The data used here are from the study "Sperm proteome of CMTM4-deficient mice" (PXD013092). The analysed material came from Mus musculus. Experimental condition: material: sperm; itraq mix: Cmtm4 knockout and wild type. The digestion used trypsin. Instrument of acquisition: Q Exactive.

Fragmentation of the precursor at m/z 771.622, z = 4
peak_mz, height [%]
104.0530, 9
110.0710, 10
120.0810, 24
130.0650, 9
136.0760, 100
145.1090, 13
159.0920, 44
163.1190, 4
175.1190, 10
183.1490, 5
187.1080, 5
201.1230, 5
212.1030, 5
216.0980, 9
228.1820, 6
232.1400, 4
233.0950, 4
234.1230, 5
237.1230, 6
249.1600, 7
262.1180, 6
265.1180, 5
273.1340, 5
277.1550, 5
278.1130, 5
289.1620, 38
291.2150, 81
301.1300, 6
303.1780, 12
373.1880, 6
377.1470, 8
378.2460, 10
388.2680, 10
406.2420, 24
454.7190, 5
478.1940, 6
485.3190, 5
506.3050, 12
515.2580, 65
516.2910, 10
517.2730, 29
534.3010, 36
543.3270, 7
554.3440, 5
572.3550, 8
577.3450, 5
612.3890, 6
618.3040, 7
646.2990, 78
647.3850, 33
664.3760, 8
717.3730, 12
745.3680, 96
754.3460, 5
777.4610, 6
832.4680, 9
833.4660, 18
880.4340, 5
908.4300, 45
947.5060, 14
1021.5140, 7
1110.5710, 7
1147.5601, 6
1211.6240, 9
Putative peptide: [iTRAQ4plex]-SAPDMVYLGSMTNFDVTYNWIQDK[iTRAQ4plex] (near certain)
PTMs: an iTRAQ 4-plex tag on the N-terminus and an iTRAQ 4-plex tag on K24; Molecular formula: C133[13C]6H207N31[15N]2O42S2; From protein: Endoplasmic reticulum resident protein 44 (Erp44, Q9D1Q6); Precursor neutral mass: 3082.459 Da; Residues the ladder does not order: P3-D4, G9-V16
What each peak is: 291.2150 (y1) | 406.2420 (y2) | 534.3010 (y3) | 647.3850 (y4) | 833.4660 (y5) | 947.5060 (y6) | 1110.5710 (y7) | 1211.6240 (y8) | 232.1400 (b1) | 303.1780 (b2) | 515.2580 (b4) | 646.2990 (b5) | 745.3680 (b6) | 908.4300 (b7) | 1021.5140 (b8) | 516.2910 (y3-H2O) | 517.2730 (y3-NH3) | 1147.5601 (b10-H2O) | 618.3040 (a5) | 717.3730 (a6) | 880.4340 (a7) | 201.1230 (int VT) | 216.0980 (int TN) | 233.0950 (int MT) | 234.1230 (int NF-CO) | 237.1230 (int TY-CO) | 249.1600 (int YL-CO) | 262.1180 (int NF) | 265.1180 (int TY) | 273.1340 (int NW-CO) | 277.1550 (int YL) | 278.1130 (int YN) | 301.1300 (int NW) | 377.1470 (int NFD) | 478.1940 (int TNFD) | 104.0530 (M immonium) | 120.0810 (F immonium) | 136.0760 (Y immonium) | 159.0920 (W immonium) | 145.1090 (whole tag)